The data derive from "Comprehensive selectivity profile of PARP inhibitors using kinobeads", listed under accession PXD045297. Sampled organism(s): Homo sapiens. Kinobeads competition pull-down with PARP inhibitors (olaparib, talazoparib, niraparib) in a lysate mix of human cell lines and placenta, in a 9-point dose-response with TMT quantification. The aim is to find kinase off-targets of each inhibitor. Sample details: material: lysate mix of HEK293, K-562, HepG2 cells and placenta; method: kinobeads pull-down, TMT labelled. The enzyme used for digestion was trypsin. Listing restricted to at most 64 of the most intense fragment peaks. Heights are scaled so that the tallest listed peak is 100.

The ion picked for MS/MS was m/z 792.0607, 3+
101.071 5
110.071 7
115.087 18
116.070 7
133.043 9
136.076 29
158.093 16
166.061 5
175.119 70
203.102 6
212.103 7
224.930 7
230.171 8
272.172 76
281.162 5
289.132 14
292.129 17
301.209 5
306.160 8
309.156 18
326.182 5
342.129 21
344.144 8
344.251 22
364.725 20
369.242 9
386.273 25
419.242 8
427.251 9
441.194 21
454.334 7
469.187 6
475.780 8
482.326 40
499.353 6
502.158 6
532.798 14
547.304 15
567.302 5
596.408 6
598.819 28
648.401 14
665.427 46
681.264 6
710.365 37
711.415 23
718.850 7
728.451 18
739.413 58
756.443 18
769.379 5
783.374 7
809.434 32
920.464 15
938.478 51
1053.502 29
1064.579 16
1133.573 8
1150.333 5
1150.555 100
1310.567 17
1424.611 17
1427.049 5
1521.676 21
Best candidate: (tmt)-RLPC(cam)PPNC(cam)PDEVYQLMR, probability 0.99
Error: +0.3 ppm | Intensity explained: 70% | Bonds covered: 16 of 16 | Protein: Tyrosine-protein kinase JAK1 (JAK1, P23458) | Position in protein: 1113-1129 | Taxon: Homo sapiens | Neutral mass: 2373.160 Da
What each peak is: 101.071 = imm Q | 133.043 = imm C(cam) | 136.076 = imm Y | 158.093 = y1-17 | 175.119 = y1 | 212.103 = internal PN | 230.171 = cleaved tag | 289.132 = y2-17 | 292.129 = internal YQ | 306.160 = y2 | 309.156 = internal PPN | 342.129 = internal PDE | 344.144 = internal DEV | 386.273 = b1 | 419.242 = y3 | 427.251 = b5^2+ | 441.194 = internal PDEV | 469.187 = internal C(cam)PPN | 475.780 = b6^2+ | 482.326 = b2-17 | 499.353 = b2 | 502.158 = internal C(cam)PDE | 532.798 = b7^2+ | 547.304 = y4 | 596.408 = b3 | 681.264 = internal PPNC(cam)PD | 710.365 = y5 | 718.850 = b10^2+ | 739.413 = b4-17 | 756.443 = b4 | 783.374 = b11^2+ | 809.434 = y6 | 920.464 = y7-18 | 938.478 = y7 | 1053.502 = y8 | 1064.579 = b7 | 1150.555 = y9 | 1310.567 = y10 | 1424.611 = y11 | 1521.676 = y12